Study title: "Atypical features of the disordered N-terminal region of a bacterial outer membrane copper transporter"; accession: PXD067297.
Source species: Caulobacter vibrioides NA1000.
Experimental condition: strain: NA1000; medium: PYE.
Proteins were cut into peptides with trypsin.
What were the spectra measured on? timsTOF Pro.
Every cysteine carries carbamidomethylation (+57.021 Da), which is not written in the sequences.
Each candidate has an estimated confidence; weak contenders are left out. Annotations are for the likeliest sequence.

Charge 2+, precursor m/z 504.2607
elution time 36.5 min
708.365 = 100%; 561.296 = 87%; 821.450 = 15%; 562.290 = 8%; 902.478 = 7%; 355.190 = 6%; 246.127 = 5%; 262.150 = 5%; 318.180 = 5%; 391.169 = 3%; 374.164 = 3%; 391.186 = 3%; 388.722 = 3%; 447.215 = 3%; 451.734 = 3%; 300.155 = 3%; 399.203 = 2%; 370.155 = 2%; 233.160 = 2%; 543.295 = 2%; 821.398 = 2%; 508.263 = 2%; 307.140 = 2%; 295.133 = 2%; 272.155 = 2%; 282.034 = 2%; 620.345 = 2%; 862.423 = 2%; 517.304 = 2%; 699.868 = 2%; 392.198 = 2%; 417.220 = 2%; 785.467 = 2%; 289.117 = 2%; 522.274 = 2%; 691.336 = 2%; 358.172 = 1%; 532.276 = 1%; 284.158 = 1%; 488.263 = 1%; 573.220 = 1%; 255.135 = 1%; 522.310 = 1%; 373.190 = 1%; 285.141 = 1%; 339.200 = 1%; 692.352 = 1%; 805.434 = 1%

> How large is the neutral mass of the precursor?
1006.507 Da, which is the difference m/z − 1.00728 multiplied by 2.

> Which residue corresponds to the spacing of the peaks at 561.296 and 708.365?
The step is 147.069; phenylalanine (F) has residue mass 147.068 and matches it.

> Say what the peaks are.
| m/z | ion |
|---|---|
| 262.15 | y2 +SR |
| 561.30 | y5 +GIE |
| 708.37 | y6 +F |
| 821.45 | y7 +L |
| 300.16 | b3 +DAL |
| 374.16 | y3-NH3 |
| 691.34 | y6-NH3 |
| 318.18 | LFG internal |

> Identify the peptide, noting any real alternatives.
{"DALFGIESR": "99%"}

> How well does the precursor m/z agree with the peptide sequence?
Theory gives m/z 504.2615; the error is then -1.5 ppm.

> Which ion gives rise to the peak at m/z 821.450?
The peak at m/z 821.450 comes from y7, that is, the last 7 residues (LFGIESR), charge 1+.